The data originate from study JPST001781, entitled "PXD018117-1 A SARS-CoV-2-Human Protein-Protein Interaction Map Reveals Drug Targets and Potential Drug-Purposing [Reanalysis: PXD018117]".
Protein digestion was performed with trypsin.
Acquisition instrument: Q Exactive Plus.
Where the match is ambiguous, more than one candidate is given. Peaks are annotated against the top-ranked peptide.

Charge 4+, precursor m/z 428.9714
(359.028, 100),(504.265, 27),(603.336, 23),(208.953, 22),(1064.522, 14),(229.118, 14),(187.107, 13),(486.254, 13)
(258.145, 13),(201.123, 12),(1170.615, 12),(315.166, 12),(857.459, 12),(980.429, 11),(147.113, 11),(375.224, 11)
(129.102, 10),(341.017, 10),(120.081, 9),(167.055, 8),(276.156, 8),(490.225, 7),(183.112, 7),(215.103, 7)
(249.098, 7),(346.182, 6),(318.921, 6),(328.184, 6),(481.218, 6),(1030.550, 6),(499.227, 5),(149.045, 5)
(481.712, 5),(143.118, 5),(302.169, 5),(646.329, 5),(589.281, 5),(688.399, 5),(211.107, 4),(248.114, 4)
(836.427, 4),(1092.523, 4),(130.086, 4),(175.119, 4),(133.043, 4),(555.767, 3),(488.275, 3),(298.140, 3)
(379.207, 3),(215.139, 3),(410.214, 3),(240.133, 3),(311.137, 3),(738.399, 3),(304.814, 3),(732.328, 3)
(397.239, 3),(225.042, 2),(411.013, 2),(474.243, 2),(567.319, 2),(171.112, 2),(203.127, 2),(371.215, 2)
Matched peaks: {"129.102": "y1-H2O", "130.086": "y1-NH3", "133.043": "immonium C(cam)", "147.113": "y1", "248.114": "b2-H2O", "249.098": "b2-NH3", "258.145": "y2-H2O", "276.156": "y2", "302.169": "y5^2", "328.184": "VEV internal", "375.224": "y3", "379.207": "b3", "486.254": "y4-H2O", "490.225": "b9-H2O^2", "499.227": "b9^2", "504.265": "y4", "555.767": "b10^2", "603.336": "y5", "980.429": "b9-NH3", "1092.523": "b10-H2O"}
Putative IDs:
#1 QHLKDGTC[Carbamidomethyl]GLVEVEK | tentative
#2 QHIKDGTC[Carbamidomethyl]GLVEVEK | tentative
I/L variants: identical fragment masses.
Observed mass: 1711.856 Da